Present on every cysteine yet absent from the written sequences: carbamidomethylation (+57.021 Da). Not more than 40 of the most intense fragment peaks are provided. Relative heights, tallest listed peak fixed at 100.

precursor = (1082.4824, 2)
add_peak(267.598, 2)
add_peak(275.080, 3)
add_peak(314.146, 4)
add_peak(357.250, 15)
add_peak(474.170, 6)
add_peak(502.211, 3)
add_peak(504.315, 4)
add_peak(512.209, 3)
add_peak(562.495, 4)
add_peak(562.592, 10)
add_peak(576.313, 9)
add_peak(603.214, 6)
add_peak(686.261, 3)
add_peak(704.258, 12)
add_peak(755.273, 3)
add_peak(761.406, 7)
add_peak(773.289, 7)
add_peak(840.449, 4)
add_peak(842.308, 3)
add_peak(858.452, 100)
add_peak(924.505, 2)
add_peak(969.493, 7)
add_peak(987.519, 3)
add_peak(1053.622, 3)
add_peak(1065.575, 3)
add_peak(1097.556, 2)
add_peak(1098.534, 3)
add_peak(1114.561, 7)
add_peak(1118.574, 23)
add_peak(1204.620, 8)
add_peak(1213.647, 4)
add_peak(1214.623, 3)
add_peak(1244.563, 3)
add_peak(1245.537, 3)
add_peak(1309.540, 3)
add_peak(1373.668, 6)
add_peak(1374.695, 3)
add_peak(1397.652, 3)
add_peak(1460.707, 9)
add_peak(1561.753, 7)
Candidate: [+43.0058]-GVNCETSCVQQPPCFPLK (high)
Modified residues: carbamylation on the N-terminus; Chemical formula: C90H142N26O30S3; Theoretical neutral mass: 2162.9547 Da; Precursor mass error: -2.1 ppm; Matched intensity: 68%; Protein: Myeloperoxidase (MPO, P05164); Species: Homo sapiens; Precursor neutral mass: 2162.950 Da; Order not shown by the fragments: G1-N3, P13-C14, P16-K18
Explained peaks: y(7) at 858.452, y(3) at 357.250, b(6) at 704.258, y(12) at 1460.707, y(9) at 1114.561, b(7)-H2O at 773.289, y(13) at 1561.753, y(6) at 761.406, y(8)-NH3 at 969.493, b(5) at 603.214, b(4) at 474.170, y(11) at 1373.668, b(3) at 314.146, y(4) at 504.315, y(10) at 1213.647, internal PPCF at 502.211, internal NC at 275.080, b(6)-H2O at 686.261, y(9)-NH3 at 1097.556

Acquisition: Sample from Homo sapiens. Sample conditions: strain: NB4; material: cells; medium: RPMI-1640; method: label-free nanoLC-MS/MS, Q Exactive, Top10 HCD. Fragmentation used: HCD.